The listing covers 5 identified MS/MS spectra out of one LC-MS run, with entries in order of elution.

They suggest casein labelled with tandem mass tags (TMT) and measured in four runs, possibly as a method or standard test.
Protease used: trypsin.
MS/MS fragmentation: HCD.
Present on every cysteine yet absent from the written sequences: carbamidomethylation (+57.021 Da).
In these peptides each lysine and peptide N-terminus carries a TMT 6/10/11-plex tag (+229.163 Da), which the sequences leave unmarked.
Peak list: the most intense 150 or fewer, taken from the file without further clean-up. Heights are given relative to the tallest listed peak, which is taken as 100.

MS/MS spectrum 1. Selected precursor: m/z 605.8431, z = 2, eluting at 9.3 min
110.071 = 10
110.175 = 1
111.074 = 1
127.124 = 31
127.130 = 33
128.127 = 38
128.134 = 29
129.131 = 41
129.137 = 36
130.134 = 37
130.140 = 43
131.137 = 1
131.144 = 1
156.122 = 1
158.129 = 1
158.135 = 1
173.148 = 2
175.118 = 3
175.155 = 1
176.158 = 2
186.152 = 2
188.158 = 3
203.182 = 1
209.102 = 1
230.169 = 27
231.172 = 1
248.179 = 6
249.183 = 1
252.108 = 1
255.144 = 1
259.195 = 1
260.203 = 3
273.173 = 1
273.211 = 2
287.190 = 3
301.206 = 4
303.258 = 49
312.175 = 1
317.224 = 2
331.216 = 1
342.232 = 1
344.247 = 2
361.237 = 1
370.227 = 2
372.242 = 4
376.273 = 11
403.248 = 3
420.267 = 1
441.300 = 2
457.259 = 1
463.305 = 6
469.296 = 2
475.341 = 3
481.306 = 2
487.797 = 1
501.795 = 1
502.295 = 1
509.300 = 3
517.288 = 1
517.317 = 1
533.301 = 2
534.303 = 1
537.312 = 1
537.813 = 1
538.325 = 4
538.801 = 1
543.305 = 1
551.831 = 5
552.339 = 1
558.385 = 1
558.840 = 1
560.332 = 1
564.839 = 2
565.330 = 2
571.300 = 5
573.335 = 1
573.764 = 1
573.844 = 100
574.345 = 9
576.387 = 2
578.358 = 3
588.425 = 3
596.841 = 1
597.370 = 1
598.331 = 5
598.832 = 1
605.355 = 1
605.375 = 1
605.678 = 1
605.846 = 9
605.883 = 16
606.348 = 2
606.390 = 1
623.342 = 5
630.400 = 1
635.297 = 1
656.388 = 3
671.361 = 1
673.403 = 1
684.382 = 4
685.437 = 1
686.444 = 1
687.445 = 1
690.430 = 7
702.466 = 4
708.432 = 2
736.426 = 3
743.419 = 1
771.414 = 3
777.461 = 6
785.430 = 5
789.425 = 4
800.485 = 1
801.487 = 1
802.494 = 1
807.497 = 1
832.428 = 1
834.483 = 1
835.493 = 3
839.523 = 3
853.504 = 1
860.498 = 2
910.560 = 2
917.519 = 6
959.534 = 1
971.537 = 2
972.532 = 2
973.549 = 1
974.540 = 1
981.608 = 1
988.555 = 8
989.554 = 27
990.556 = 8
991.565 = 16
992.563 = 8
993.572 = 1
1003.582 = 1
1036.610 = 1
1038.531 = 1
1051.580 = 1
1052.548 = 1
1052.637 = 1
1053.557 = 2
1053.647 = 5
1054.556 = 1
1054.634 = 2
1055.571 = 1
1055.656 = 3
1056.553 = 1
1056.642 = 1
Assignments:
  376.27 y1
  463.31 y2
  576.39 y3
  690.43 y4
  777.46 y5
  287.19 b1
  635.30 b4
  673.40 y4-NH3
  860.50 y6-CH4SO
  370.23 b2-CH4SO
  457.26 b3-CH4SO
  571.30 b4-CH4SO
  684.38 b5-CH4SO
  771.41 b6-CH4SO
  259.20 a1
  573.84 precursor-CH4SO++
  596.84 precursor-H2O++
  605.85 precursor++
  230.17 whole tag
  127.12 reporter
  127.13 reporter
  128.13 reporter
  128.13 reporter
  129.13 reporter
  129.14 reporter
  130.13 reporter
  130.14 reporter
  131.14 reporter
  131.14 reporter
  231.17 whole tag isotope
  574.35 precursor-CH4SO++ isotope
  606.35 precursor++ isotope
Top candidate: GM(ox)SNLSK (strong)
Apparently also in the isolation window: AAHNLVK, charge 2, m/z 605.88; its peaks: b2 372.24, y2 475.34, b3 509.30, y3 588.43, b4 623.34, y4 702.47, b5 736.43, b6 835.49, y5 839.52, y6 910.56

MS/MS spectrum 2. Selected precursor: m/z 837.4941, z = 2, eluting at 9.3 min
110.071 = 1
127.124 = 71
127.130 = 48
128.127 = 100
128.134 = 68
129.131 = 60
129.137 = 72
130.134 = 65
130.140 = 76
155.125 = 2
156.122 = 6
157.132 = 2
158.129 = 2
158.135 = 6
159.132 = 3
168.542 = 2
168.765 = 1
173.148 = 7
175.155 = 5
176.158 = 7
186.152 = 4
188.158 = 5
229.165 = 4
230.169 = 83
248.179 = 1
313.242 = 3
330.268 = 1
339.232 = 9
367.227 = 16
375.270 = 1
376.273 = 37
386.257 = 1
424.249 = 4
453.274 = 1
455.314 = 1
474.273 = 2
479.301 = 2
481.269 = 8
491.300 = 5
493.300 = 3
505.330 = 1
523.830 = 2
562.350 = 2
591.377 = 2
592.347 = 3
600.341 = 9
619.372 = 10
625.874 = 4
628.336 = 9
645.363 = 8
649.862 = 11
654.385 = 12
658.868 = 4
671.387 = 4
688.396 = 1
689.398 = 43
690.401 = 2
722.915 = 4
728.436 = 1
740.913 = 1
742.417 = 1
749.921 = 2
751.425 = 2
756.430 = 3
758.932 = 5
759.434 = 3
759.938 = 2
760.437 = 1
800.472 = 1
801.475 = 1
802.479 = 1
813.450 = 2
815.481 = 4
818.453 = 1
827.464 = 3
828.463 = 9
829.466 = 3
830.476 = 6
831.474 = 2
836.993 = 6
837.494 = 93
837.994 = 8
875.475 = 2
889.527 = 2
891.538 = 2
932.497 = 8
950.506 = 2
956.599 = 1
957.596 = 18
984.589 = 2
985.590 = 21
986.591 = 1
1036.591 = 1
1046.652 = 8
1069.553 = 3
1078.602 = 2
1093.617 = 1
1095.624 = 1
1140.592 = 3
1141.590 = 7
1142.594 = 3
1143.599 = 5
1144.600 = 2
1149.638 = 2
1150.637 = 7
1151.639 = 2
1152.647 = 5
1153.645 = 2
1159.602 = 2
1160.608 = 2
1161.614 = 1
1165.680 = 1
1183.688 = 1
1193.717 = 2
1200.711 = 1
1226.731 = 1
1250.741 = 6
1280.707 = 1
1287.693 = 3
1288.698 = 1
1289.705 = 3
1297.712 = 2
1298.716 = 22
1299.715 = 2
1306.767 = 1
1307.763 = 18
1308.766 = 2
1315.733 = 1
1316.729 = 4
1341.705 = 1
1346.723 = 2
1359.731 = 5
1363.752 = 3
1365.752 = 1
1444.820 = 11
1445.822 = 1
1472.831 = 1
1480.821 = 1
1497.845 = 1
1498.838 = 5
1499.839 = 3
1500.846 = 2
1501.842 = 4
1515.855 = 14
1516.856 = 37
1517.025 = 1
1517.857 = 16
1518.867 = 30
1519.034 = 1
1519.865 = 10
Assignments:
  376.27 y1
  491.30 y2
  592.35 y3
  689.40 y4
  1046.65 y5
  523.83 y5++
  1193.72 y6
  1250.74 y7
  625.87 y7++
  1307.76 y8
  654.39 y8++
  367.23 b1
  424.25 b2
  481.27 b3
  628.34 b4
  985.59 b5
  493.30 b5++
  1183.69 b7
  1298.72 b8
  649.86 b8++
  474.27 y2-NH3
  671.39 y4-H2O
  1165.68 b7-H2O
  1280.71 b8-H2O
  339.23 a1
  453.27 a3
  600.34 a4
  957.60 a5
  837.49 precursor++
  562.35 internal GFK
  619.37 internal GGFK
  110.07 immonium H
  230.17 whole tag
  127.12 reporter
  127.13 reporter
  128.13 reporter
  128.13 reporter
  129.13 reporter
  129.14 reporter
  130.13 reporter
  130.14 reporter
  690.40 y4 isotope
  837.99 precursor++ isotope
  986.59 b5 isotope
  1299.72 b8 isotope
  1308.77 y8 isotope
Top candidate: HGGFKPTDK (very strong)

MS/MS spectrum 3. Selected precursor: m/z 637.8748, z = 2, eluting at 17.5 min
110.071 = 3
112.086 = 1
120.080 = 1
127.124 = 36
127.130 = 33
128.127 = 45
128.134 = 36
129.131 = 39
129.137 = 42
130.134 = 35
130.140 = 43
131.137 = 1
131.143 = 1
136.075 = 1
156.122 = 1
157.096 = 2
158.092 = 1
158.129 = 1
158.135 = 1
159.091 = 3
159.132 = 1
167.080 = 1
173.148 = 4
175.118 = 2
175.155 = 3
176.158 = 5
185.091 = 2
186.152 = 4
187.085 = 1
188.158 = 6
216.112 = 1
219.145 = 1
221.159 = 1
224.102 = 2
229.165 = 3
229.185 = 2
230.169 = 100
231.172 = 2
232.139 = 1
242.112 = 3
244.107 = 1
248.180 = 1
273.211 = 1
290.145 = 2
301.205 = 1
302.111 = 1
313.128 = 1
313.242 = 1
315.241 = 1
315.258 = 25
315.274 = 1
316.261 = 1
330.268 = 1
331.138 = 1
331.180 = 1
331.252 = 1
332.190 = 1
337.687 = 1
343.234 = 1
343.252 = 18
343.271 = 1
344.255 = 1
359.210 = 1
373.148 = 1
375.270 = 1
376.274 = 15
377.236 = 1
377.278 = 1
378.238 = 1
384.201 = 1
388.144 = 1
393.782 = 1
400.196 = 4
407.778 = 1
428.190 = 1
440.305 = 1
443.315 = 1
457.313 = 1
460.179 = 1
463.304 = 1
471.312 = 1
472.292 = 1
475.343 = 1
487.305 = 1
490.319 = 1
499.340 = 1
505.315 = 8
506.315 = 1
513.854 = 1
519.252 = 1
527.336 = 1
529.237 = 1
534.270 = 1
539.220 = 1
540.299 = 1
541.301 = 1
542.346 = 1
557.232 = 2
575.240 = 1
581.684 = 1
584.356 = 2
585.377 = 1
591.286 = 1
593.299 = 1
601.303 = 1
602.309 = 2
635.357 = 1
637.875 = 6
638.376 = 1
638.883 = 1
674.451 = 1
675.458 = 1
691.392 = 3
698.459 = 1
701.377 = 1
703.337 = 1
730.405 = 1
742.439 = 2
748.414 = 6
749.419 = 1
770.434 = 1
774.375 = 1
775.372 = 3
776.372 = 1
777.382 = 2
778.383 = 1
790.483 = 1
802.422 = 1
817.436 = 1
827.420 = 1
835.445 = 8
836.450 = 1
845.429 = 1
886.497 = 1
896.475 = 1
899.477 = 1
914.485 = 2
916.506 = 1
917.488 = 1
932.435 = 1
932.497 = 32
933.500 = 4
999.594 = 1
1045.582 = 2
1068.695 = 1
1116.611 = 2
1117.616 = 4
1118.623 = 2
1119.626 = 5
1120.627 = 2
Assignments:
  376.27 y1
  505.32 y2
  691.39 y3
  748.41 y4
  835.45 y5
  932.50 y6
  343.25 b1
  440.31 b2
  527.34 b3
  584.36 b4
  770.43 b5
  899.48 b6
  487.31 y2-H2O
  730.41 y4-H2O
  817.44 y5-H2O
  914.49 y6-H2O
  315.26 a1
  499.34 a3
  742.44 a5
  637.88 precursor++
  157.10 internal PS-CO
  167.08 internal PS-H2O
  185.09 internal PS
  216.11 internal GW-CO
  224.10 internal PSG-H2O
  242.11 internal PSG
  244.11 internal GW
  313.13 internal SGW-H2O
  331.14 internal SGW
  373.15 internal GWE
  428.19 internal PSGW
  460.18 internal SGWE
  557.23 internal PSGWE
  159.09 immonium W
  230.17 whole tag
  127.12 reporter
  127.13 reporter
  128.13 reporter
  128.13 reporter
  129.13 reporter
  129.14 reporter
  130.13 reporter
  130.14 reporter
  131.14 reporter
  131.14 reporter
  231.17 whole tag isotope
  316.26 a1 isotope
  344.26 b1 isotope
  377.28 y1 isotope
  506.32 y2 isotope
  638.38 precursor++ isotope
  638.88 precursor++ 2nd isotope
  749.42 y4 isotope
  836.45 y5 isotope
  933.50 y6 isotope
Top candidate: LPSGWEK (very strong)

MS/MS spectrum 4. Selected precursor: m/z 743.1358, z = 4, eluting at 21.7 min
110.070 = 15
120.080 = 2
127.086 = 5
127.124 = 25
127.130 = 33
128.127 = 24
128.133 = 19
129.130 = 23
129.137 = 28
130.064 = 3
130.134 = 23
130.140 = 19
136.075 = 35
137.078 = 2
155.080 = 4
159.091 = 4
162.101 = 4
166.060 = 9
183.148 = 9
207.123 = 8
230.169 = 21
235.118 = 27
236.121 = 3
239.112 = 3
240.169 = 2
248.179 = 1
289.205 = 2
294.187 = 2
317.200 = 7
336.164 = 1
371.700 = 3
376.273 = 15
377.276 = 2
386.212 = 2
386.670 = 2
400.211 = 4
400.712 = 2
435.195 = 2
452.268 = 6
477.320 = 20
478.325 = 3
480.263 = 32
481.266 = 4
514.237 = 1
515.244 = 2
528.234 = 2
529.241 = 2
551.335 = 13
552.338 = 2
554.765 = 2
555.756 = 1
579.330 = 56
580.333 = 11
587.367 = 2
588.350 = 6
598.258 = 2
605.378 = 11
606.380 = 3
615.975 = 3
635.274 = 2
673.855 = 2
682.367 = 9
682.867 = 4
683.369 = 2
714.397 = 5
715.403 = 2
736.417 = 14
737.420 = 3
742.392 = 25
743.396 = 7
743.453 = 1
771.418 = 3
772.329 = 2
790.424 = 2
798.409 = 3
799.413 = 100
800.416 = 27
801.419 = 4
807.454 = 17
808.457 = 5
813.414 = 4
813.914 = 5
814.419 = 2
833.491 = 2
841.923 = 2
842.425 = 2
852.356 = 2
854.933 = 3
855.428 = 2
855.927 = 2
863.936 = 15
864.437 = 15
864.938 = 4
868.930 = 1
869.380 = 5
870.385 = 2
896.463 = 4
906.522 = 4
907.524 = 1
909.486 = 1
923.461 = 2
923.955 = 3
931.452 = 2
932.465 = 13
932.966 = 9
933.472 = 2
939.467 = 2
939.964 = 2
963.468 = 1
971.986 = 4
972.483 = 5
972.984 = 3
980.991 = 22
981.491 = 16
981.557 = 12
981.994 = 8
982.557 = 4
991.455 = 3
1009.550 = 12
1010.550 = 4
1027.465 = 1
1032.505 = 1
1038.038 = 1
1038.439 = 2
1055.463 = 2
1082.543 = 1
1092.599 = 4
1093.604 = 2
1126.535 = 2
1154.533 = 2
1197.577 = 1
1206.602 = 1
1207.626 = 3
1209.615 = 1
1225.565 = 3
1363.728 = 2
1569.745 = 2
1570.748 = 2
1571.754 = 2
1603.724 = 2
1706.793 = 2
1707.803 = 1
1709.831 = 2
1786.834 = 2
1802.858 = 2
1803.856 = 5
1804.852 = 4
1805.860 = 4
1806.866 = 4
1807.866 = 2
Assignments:
  376.27 y1
  477.32 y2
  605.38 y3
  736.42 y4
  807.45 y5
  906.52 y6
  1092.60 y7
  1207.63 y8
  1363.73 y9
  682.37 y9++
  813.41 y11++
  863.94 y12++
  932.47 y13++
  980.99 y14++
  317.20 b1
  480.26 b2
  579.33 b3
  799.41 b5
  896.46 b6
  1009.55 b7
  939.47 b14++
  1032.51 b15++
  587.37 y3-H2O
  588.35 y3-NH3
  294.19 y3-H2O++
  790.42 y5-NH3
  673.86 y9-NH3++
  1709.83 y12-NH3
  854.93 y12-H2O++
  923.46 y13-H2O++
  923.96 y13-NH3++
  971.99 y14-H2O++
  289.21 a1
  452.27 a2
  551.34 a3
  771.42 a5
  981.56 a7
  127.09 internal GP-CO
  155.08 internal GP
  207.12 internal PH-CO
  235.12 internal PH
  239.11 internal HT
  336.16 internal PHT
  598.26 internal PHTFD
  110.07 immonium H
  120.08 immonium F
  136.08 immonium Y
  159.09 immonium W
  230.17 whole tag
  127.12 reporter
  127.13 reporter
  128.13 reporter
  128.13 reporter
  129.13 reporter
  129.14 reporter
  130.13 reporter
  130.14 reporter
  137.08 immonium Y isotope
  236.12 internal PH isotope
  377.28 y1 isotope
  478.33 y2 isotope
  481.27 b2 isotope
  552.34 a3 isotope
  580.33 b3 isotope
  606.38 y3 isotope
  682.87 y9++ isotope
  683.37 y9++ 2nd isotope
  737.42 y4 isotope
  800.42 b5 isotope
  801.42 b5 2nd isotope
  808.46 y5 isotope
  813.91 y11++ isotope
  814.42 y11++ 2nd isotope
  855.43 y12-H2O++ isotope
  855.93 y12-H2O++ 2nd isotope
  864.44 y12++ isotope
  864.94 y12++ 2nd isotope
  907.52 y6 isotope
  932.97 y13++ isotope
  933.47 y13++ 2nd isotope
  939.96 b14++ isotope
  972.48 y14-H2O++ isotope
  972.98 y14-H2O++ 2nd isotope
  981.49 y14++ isotope
  981.99 y14++ 2nd isotope
  982.56 a7 isotope
  1010.55 b7 isotope
  1093.60 y7 isotope
Top candidate: SYVYGPIPHTFDRDWVAMQTK (very strong)

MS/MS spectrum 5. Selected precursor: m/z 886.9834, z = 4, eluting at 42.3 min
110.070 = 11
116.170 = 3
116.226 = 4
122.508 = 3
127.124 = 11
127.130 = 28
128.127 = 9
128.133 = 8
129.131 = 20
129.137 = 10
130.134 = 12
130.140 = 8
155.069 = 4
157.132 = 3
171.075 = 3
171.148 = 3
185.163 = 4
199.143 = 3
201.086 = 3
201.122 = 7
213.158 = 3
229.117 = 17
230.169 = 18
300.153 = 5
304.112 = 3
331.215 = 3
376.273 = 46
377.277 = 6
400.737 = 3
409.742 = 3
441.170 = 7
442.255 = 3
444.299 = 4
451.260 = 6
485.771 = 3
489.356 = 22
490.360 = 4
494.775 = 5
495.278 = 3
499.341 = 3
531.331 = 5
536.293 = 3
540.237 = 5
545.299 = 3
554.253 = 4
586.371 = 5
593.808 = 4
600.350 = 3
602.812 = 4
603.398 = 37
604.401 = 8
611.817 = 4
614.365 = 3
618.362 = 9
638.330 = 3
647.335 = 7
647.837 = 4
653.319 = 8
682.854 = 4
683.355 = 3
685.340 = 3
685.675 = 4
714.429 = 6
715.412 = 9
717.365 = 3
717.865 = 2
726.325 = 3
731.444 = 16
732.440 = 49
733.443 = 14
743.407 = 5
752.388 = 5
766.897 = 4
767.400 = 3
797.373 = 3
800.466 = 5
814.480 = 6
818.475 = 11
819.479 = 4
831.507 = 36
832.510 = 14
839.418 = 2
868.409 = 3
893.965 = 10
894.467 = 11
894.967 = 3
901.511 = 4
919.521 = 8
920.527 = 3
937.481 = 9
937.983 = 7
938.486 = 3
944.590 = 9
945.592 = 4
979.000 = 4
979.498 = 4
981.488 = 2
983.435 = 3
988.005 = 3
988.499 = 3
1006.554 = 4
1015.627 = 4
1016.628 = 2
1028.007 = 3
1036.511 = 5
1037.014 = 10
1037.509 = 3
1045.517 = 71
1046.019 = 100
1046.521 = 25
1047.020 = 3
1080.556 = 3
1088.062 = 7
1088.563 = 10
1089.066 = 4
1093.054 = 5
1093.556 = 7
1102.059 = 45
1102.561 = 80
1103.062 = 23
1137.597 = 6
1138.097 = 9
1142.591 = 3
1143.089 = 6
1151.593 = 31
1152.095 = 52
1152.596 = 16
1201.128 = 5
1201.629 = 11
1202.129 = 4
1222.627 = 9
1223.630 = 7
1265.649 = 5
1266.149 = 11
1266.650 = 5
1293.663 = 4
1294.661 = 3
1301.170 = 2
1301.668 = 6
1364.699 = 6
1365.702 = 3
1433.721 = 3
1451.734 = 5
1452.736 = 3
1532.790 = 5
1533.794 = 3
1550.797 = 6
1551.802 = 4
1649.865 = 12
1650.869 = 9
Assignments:
  376.27 y1
  489.36 y2
  603.40 y3
  732.44 y4
  831.51 y5
  944.59 y6
  1015.63 y7
  331.22 b1
  444.30 b2
  531.33 b3
  618.36 b4
  731.44 b5
  818.48 b6
  919.52 b7
  1006.55 b8
  1222.63 b10
  1293.66 b11
  1364.70 b12
  1451.73 b13
  1550.80 b14
  1649.87 b15
  893.97 b16++
  937.48 b17++
  988.01 b18++
  1045.52 b19++
  1102.06 b20++
  1151.59 b21++
  1201.13 b22++
  1265.65 b23++
  1301.17 b24++
  586.37 y3-NH3
  714.43 y4-H2O
  715.41 y4-NH3
  814.48 y5-NH3
  600.35 b4-H2O
  800.47 b6-H2O
  901.51 b7-H2O
  1433.72 b13-H2O
  1532.79 b14-H2O
  979.00 b18-H2O++
  1036.51 b19-H2O++
  1093.05 b20-H2O++
  1142.59 b21-H2O++
  171.15 internal VV-CO
  185.16 internal LV-CO
  199.14 internal VV
  201.09 internal EA
  201.12 internal LS
  213.16 internal LV
  229.12 internal DL
  300.15 internal VEA
  304.11 internal STD
  441.17 internal HSTD
  110.07 immonium H
  230.17 whole tag
  127.12 reporter
  127.13 reporter
  128.13 reporter
  128.13 reporter
  129.13 reporter
  129.14 reporter
  130.13 reporter
  130.14 reporter
  377.28 y1 isotope
  490.36 y2 isotope
  604.40 y3 isotope
  733.44 y4 isotope
  819.48 b6 isotope
  832.51 y5 isotope
  894.47 b16++ isotope
  894.97 b16++ 2nd isotope
  920.53 b7 isotope
  937.98 b17++ isotope
  938.49 b17++ 2nd isotope
  945.59 y6 isotope
  979.50 b18-H2O++ isotope
  988.50 b18++ isotope
  1016.63 y7 isotope
  1037.01 b19-H2O++ isotope
  1037.51 b19-H2O++ 2nd isotope
  1046.02 b19++ isotope
  1046.52 b19++ 2nd isotope
  1047.02 b19++ 3rd isotope
  1093.56 b20-H2O++ isotope
  1102.56 b20++ isotope
  1103.06 b20++ 2nd isotope
  1143.09 b21-H2O++ isotope
  1152.10 b21++ isotope
  1152.60 b21++ 2nd isotope
  1201.63 b22++ isotope
  1202.13 b22++ 2nd isotope
  1223.63 b10 isotope
  1266.15 b23++ isotope
  1266.65 b23++ 2nd isotope
  1294.66 b11 isotope
  1301.67 b24++ isotope
  1365.70 b12 isotope
  1452.74 b13 isotope
  1533.79 b14-H2O isotope
  1551.80 b14 isotope
  1650.87 b15 isotope
Top candidate: TLSSLSTSTDAASVVHSTDLVVEAIVENLK (very strong)